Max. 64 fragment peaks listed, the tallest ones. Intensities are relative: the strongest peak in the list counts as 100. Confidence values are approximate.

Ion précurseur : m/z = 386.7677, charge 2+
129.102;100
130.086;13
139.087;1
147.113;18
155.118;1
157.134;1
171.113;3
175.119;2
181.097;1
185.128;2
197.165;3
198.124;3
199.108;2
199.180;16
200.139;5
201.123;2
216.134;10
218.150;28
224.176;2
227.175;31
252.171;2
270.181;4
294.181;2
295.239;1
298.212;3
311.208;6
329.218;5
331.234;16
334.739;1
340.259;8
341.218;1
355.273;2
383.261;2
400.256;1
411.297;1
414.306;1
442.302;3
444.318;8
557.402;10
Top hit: SKLLLAK
Certainty: 99%
Alternative assignments: none found
Modifications: none | Formula: C36H69N9O9 | Matched intensity: 76% | Bond coverage: 5 of 6
Annotated peaks: 147.113 y1, 218.150 y2, 331.234 y3, 444.318 y4, 557.402 y5, 216.134 b2, 329.218 b3, 442.302 b4, 129.102 y1-18, 130.086 y1-17, 200.139 y2-18, 201.123 y2-17, 334.739 y6-17(2+), 198.124 b2-18, 199.108 b2-17, 311.208 b3-18, 414.306 a4, 298.212 LLA internal, 340.259 LLL internal, 355.273 KLL internal, 411.297 LLLA internal

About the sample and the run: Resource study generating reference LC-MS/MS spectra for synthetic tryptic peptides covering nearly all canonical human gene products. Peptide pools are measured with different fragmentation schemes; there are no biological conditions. The sample: run type: standard. Peptide fragmentation: HCD. Source: synthetic peptides.